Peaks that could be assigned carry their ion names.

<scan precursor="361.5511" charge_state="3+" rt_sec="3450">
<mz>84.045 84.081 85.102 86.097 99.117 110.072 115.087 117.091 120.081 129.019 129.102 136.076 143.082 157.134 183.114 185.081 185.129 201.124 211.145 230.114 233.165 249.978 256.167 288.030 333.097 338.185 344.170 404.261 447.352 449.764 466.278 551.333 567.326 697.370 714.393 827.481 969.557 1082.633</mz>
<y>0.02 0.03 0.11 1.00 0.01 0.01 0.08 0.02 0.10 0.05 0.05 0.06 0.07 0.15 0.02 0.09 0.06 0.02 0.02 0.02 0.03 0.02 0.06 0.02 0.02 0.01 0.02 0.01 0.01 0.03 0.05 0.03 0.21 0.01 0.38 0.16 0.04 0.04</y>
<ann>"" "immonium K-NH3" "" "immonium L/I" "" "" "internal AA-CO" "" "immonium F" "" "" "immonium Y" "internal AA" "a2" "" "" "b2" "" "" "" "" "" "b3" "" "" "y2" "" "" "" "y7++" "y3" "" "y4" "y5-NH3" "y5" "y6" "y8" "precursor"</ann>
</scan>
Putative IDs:
- IAALFTKRY: 99%
Modified residues: none
Calculated monoisotopic mass: 1081.6284 Da
Precursor mass error: +2.8 ppm
Share of listed intensity explained: 81%
Backbone bonds with an ion: 7 of 8
Source protein: Inositol 1,4,5-trisphosphate-gated calcium channel ITPR3 (ITPR3, Q14573)
Organism: Homo sapiens
Neutral mass: 1081.631 Da
Stretches of unproven order: R8-Y9

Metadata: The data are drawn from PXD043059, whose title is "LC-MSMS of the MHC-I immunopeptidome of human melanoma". The origin of the sample is Homo sapiens. Sample details: extract: MHC class I immunoprecipitated peptides. No enzymatic digestion preceded the measurement of these peptides. The instrument in this experiment was orbitrap.